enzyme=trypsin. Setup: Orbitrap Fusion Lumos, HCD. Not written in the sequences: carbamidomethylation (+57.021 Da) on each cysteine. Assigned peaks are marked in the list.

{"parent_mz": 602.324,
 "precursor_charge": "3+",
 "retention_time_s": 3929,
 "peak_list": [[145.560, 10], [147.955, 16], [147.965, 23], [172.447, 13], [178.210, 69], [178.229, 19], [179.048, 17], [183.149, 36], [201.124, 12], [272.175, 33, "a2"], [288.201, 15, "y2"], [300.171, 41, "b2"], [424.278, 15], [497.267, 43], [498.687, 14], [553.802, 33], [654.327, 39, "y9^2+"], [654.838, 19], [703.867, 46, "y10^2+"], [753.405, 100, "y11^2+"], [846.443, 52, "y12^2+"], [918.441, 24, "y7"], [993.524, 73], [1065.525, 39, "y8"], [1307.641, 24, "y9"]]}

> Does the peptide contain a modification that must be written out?
Yes. On the peptide: a diglycine remnant of ubiquitin on K5.

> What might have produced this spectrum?
LWVVK(gg)FDKEEEIR (secure)